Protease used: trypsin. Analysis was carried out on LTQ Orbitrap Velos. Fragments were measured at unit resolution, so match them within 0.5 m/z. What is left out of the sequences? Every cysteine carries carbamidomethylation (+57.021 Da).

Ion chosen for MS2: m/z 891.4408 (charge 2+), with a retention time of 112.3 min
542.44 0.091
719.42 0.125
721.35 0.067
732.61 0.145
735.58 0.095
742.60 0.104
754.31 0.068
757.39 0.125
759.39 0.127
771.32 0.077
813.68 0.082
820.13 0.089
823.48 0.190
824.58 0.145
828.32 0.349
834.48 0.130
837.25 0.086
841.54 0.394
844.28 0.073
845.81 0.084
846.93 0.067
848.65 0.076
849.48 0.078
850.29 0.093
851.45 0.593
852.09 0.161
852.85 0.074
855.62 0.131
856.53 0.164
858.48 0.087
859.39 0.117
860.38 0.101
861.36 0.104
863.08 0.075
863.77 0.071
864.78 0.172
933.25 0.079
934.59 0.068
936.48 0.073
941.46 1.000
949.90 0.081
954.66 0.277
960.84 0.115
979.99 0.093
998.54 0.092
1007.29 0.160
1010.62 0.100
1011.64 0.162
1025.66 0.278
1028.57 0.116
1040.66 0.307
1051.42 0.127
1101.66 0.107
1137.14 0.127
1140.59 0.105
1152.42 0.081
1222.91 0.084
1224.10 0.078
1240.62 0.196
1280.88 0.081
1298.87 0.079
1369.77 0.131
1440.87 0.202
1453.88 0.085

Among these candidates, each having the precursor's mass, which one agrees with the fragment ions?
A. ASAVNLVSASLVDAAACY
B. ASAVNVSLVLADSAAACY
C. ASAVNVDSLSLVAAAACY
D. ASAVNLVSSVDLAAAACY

ASAVNVSLVLADSAAACY (B). The matched b and y ions number 7 for A, 15 for B, 6 for C and 6 for D.

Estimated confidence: high, 99%
Annotation: 542.44 b6, 742.60 b8, 757.39 y7, 823.48 b9-H2O, 828.32 y8, 841.54 b9, 936.48 b10-H2O, 941.46 y9, 954.66 b10, 1025.66 b11, 1040.66 y10, 1140.59 b12, 1240.62 y12, 1298.87 b14, 1369.77 b15, 1440.87 b16, 1453.88 y14